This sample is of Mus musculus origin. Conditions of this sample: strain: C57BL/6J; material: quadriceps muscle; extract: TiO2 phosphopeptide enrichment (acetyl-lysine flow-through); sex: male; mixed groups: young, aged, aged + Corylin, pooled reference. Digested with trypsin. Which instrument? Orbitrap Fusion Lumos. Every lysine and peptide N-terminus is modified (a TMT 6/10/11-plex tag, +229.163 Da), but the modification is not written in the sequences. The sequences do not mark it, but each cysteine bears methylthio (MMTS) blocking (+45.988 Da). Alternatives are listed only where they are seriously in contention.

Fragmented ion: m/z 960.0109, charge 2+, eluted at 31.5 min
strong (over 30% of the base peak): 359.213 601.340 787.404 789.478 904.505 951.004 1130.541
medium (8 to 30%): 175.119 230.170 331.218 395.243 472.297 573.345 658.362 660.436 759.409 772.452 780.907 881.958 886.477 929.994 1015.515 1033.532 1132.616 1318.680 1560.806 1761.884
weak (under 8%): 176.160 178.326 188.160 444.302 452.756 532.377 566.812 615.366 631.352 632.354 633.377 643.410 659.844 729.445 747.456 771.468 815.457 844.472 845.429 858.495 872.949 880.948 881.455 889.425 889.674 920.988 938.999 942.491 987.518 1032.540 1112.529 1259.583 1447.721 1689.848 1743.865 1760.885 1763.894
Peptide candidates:
1) ELEGEVES[Formyl]EQKR: strong
Modifications: formylation on S8
Elemental formula: C75[13C]8H137N19[15N]2O30
Theoretical neutral mass: 1918.0049 Da
Precursor error: +1.2 ppm
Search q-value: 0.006
Protein: Myosin-2 (Myh2, G3UW82)
Position in protein: 1828-1839
Annotated peaks: 175.119 y1; 230.170 cleaved tag; 331.218 a1; 359.213 b1; 444.302 a2; 472.297 b2; 532.377 y2; 566.812 y7++; 573.345 a3; 601.340 b3; 615.366 internal EQK; 643.410 y3-NH3; 658.362 b4; 659.844 y9++; 660.436 y3; 759.409 a5; 771.468 y4-H2O; 772.452 y4-NH3; 780.907 y11++; 787.404 b5; 789.478 y4; 872.949 b11++; 886.477 b6; 904.505 y5; 951.004 parent-H2O++; 987.518 a7; 1015.515 b7; 1112.529 b8-H2O; 1130.541 b8; 1132.616 y7; 1259.583 b9; 1318.680 y9; 1447.721 y10; 1560.806 y11